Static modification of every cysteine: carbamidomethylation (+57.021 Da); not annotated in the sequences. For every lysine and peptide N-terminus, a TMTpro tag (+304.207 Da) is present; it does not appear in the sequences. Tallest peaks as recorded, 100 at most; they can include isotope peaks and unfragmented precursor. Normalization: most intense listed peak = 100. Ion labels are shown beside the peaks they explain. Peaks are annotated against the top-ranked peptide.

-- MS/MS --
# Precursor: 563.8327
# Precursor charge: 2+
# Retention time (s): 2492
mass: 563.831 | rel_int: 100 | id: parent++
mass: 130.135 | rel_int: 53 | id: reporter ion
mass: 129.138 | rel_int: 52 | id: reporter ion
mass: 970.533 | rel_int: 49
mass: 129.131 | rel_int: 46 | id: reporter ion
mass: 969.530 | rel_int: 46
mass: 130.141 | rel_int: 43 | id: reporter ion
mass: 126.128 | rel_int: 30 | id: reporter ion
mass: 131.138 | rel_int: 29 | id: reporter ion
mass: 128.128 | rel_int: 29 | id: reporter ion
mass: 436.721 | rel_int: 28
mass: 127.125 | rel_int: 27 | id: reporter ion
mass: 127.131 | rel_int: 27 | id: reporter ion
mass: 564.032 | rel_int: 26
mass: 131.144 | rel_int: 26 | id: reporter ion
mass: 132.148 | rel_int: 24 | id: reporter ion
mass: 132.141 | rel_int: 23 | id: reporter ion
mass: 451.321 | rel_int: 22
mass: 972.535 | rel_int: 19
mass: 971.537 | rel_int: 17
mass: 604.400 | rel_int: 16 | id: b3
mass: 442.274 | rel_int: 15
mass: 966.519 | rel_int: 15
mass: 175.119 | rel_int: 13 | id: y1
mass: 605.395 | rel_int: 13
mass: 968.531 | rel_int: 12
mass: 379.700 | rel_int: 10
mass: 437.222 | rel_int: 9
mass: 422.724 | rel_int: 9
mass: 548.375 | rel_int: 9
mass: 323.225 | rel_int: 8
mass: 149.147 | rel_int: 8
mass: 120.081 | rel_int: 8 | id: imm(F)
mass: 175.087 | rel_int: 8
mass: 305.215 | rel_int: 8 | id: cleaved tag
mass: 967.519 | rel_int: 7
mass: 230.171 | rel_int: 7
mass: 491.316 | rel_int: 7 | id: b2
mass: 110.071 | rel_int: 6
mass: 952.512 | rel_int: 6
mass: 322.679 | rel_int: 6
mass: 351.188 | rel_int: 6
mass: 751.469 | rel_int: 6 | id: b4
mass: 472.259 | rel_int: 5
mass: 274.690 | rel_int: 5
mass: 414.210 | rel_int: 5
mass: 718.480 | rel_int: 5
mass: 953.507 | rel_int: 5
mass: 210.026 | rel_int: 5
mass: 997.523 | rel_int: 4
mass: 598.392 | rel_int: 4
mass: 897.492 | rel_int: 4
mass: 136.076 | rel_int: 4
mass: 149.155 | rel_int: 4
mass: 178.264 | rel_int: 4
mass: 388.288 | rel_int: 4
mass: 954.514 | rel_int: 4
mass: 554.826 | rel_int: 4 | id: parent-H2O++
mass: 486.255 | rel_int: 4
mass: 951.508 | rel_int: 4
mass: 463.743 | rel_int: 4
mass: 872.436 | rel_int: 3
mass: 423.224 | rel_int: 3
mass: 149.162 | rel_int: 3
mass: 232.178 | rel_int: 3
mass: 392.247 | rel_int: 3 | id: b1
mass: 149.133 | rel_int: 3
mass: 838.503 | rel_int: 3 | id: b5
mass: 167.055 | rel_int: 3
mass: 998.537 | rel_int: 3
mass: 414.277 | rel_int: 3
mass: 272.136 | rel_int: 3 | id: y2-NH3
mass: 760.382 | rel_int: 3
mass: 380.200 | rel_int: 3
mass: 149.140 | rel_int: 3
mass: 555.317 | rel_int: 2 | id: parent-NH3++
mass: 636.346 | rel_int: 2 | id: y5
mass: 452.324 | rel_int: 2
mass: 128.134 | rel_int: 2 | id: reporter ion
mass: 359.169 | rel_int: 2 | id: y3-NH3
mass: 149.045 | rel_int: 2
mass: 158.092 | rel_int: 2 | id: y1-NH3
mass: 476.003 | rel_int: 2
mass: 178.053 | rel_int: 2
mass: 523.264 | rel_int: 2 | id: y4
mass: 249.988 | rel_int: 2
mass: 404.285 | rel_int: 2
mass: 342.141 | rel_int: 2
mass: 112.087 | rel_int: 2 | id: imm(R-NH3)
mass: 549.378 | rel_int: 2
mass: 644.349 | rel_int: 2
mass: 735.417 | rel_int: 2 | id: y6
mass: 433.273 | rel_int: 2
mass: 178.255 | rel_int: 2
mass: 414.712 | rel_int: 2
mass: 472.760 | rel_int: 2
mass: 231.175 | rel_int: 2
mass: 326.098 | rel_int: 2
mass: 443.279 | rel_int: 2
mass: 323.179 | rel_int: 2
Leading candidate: SVLFSNR
Chance of being right: 90%
Close rivals: none
Modifications: only the fixed ones; Formula: C44[13C]7H84N12[15N]2O14; Calculated monoisotopic mass: 1125.6467 Da; Precursor mass error: +3.7 ppm; Explained intensity: 54%; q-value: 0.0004; Organism: Mus musculus; Observed mass: 1125.651 Da

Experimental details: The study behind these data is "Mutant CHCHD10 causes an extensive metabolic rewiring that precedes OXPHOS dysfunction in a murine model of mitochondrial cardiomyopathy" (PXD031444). Material from Mus musculus was analysed. Experimental condition: material: heart. Protease: trypsin. MS2 spectra: HCD, acquired on Orbitrap Fusion Lumos.